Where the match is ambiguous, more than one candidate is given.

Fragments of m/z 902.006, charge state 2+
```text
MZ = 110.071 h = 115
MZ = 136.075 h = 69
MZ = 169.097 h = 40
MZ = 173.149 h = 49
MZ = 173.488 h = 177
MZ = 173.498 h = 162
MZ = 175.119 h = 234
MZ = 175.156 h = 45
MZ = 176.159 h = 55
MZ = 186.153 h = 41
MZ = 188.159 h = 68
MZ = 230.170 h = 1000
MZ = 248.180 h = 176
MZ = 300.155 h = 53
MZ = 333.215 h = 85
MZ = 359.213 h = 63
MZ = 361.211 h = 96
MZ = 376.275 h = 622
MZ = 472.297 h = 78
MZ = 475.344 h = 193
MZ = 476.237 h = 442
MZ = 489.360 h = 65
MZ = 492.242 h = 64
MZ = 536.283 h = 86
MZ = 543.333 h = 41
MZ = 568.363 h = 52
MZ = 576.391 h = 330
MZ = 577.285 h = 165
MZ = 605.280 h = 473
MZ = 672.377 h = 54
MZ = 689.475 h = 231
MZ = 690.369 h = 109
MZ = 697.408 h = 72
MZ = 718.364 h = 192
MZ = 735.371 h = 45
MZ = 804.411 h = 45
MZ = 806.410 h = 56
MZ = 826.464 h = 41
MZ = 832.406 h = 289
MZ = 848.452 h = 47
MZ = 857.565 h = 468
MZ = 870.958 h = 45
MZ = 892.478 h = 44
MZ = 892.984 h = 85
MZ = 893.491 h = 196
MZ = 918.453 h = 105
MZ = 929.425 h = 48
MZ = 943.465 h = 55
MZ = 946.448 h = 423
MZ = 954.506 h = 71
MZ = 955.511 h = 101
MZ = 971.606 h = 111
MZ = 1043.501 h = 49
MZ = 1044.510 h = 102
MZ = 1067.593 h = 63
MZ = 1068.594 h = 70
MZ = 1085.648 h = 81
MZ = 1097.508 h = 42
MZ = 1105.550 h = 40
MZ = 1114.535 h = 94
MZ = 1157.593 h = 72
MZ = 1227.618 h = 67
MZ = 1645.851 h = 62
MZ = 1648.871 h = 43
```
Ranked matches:
  [+229.1629]-MDEINNPALTVK[+229.1629] (99%)
Modified residues: a TMT 6/10/11-plex tag on the N-terminus and a TMT 6/10/11-plex tag on K12 | Theoretical neutral mass: 1802.0014 Da | Measured neutral mass: 1801.997 Da | Specificity: one end was not made by the enzyme | Order taken from the database: none
Peak assignments:
internal PA 169.097
whole tag 230.170
a1 333.215
b1 361.211
y1 376.275
y2 475.344
b2 476.237
y8 2+ 543.333
y3 576.391
a3 577.285
b3 605.280
y4 689.475
a4 690.369
b4 718.364
a5 804.411
b5 832.406
y6 857.565
precursor-NH3 2+ 893.491
a6 918.453
b6-NH3 929.425
b6 946.448
y7 971.606
b7 1043.501
y8 1085.648
b8-NH3 1097.508
b8 1114.535
b9 1227.618

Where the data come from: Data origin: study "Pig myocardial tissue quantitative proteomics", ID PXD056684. Sample origin: Sus scrofa domesticus. Sample conditions: strain: Large White; material: myocardial tissue. The peptides come from proteins digested with trypsin. Mass spectrometer Orbitrap Fusion, fragmentation HCD.